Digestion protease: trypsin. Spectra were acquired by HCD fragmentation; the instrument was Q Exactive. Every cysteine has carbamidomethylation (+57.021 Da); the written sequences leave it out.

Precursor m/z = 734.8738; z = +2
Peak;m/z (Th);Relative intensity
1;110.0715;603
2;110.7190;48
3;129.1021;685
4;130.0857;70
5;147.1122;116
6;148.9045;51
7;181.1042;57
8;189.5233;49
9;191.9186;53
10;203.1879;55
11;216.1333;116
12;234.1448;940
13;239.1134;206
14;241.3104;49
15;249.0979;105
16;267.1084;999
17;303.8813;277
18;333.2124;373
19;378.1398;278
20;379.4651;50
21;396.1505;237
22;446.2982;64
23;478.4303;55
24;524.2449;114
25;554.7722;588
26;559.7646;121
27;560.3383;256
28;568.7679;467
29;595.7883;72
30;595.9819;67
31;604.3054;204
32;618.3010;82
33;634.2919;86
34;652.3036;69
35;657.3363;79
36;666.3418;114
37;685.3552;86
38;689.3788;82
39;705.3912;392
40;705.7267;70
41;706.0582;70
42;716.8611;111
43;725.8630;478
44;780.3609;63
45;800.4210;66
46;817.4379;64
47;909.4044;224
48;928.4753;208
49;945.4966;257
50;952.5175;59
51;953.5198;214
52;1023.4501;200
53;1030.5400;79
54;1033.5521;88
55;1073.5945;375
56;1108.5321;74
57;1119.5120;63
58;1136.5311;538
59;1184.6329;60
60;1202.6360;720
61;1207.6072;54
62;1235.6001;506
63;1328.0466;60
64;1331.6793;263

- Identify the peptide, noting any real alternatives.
  * HEEKQQEGGIVSK (prob. 99%)

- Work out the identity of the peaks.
  imm(H) (110.0715) | y1-H2O (129.1021) | y1-NH3 (130.0857) | y1 (147.1122) | y2-H2O (216.1333) | y2 (234.1448) | a2 (239.1134) | b2-H2O (249.0979) | b2 (267.1084) | y3 (333.2124) | b3-H2O (378.1398) | b3 (396.1505) | y4 (446.2982) | b4 (524.2449) | b10-H2O^2 (559.7646) | y6 (560.3383) | b10^2 (568.7679) | b11^2 (618.3010) | b5-H2O (634.2919) | b5 (652.3036) | y12-H2O^2 (657.3363) | y12^2 (666.3418) | y7 (689.3788) | precursor-H2O^2 (725.8630) | b6 (780.3609) | y8 (817.4379) | b7 (909.4044) | y9-NH3 (928.4753) | y9 (945.4966) | b9 (1023.4501) | y10 (1073.5945) | a10 (1108.5321) | b10-NH3 (1119.5120) | b10 (1136.5311) | y11-H2O (1184.6329) | y11 (1202.6360) | a11 (1207.6072) | b11 (1235.6001) | y12 (1331.6793)

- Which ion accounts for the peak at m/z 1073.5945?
  m/z 1073.5945 is due to y10, that is, the last 10 residues (KQQEGGIVSK), charge 1+.

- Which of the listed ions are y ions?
  y1, y2, y3, y4, y6, y7, y8, y9, y10, y11 and y12.